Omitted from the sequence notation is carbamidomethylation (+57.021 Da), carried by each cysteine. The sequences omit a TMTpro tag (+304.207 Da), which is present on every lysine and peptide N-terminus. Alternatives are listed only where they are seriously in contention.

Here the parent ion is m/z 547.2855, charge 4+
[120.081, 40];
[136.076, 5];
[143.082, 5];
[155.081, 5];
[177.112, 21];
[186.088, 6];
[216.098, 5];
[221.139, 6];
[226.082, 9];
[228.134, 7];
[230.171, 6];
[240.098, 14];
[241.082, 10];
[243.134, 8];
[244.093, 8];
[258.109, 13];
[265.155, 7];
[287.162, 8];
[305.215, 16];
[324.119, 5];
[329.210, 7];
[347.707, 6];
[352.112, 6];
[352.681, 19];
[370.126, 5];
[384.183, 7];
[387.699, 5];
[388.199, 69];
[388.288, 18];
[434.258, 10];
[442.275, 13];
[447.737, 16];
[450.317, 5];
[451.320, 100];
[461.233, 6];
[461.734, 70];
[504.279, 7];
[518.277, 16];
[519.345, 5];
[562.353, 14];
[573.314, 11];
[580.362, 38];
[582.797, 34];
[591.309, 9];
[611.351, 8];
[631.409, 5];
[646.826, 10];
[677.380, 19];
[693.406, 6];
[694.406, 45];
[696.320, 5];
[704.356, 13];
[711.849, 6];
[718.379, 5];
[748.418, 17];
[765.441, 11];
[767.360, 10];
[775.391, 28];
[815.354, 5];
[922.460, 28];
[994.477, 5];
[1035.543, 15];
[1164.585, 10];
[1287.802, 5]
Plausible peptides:
#1 HMMAFIEQEANEK, 0.99
Monoisotopic mass: 2185.1157 Da
Precursor mass error: -1.3 ppm
Matched intensity: 75%
Bond coverage: 12 of 12
Measured neutral mass: 2185.113 Da
Peaks accounted for:
ion	m/z
immonium F	120.081
internal AN	186.088
internal NE-CO	216.098
internal NE-H2O	226.082
internal EQ-H2O	240.098
internal IE	243.134
internal NE	244.093
internal EQ	258.109
b2^2	287.162
whole tag	305.215
y3^2	347.707
b3^2	352.681
b4^2	388.199
b1	442.275
y1	451.320
b5^2	461.734
b6^2	518.277
y2-H2O	562.353
b2	573.314
y2	580.362
b7^2	582.797
b8^2	646.826
y3-NH3	677.380
y3	694.406
b3	704.356
y4-NH3	748.418
y4	765.441
b4	775.391
b5	922.460
b6	1035.543
b7	1164.585

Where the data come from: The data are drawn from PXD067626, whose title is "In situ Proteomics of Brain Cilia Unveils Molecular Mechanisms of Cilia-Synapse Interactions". The sample material stems from Mus musculus. Sample conditions: extract: streptavidin-enriched biotinylated proteins; fraction: fraction 5. Protease: trypsin. Precursor fragmentation: HCD.